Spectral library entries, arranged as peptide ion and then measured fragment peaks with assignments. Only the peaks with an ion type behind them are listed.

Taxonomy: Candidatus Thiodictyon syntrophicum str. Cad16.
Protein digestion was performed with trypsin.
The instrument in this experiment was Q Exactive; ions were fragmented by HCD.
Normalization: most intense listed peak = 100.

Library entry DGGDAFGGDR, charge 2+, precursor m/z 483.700
120.08 (6) "immonium F"
145.06 (16) "a2"
158.09 (4) "y1-NH3"
159.08 (4) "DA-CO internal"
173.06 (31) "b2"
175.12 (34) "y1"
187.07 (5) "DA internal"
212.07 (3) "b3-H2O"
230.08 (30) "b3"
244.09 (3) "GDA internal"
273.12 (10) "y2-NH3"
301.11 (3) "GGDA internal"
327.09 (10) "b4-H2O"
345.10 (26) "b4"
347.17 (5) "y3"
387.16 (5) "y4-NH3"
404.19 (100) "y4"
416.14 (10) "b5"
534.23 (3) "y5-NH3"
551.26 (81) "y5"
622.30 (55) "y6"
737.32 (19) "y7"
794.34 (20) "y8"
Conf.: 99%

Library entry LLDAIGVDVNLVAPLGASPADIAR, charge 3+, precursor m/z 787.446
141.10 (2) "AP-CO internal"
169.10 (3) "AP internal"
175.12 (6) "y1"
183.15 (31) "PL-CO internal"
187.07 (6) "DA internal"
199.18 (14) "a2"
201.12 (4) "LD-CO internal"
211.14 (15) "PL internal"
227.18 (12) "b2"
229.12 (4) "LD internal"
268.17 (15) "VAP internal"
300.16 (22) "LDA internal"
339.20 (7) "APLG internal"
342.20 (7) "b3"
359.24 (25) "y3"
385.24 (5) "a4"
413.24 (26) "b4"
426.23 (3) "PLGAS internal"
442.23 (6) "DVNL internal"
498.33 (4) "a5"
525.29 (4) "y11-H2O(2+)"
526.32 (5) "b5"
534.30 (36) "y11(2+)"
583.34 (4) "b6"
642.36 (45) "y6"
682.41 (7) "b7"
729.39 (24) "y7"
800.43 (18) "y8"
857.45 (78) "y9"
970.53 (25) "y10"
1010.55 (24) "b10"
1067.58 (100) "y11"
1123.64 (16) "b11"
1138.62 (38) "y12"
1237.68 (5) "y13"
Conf.: 99%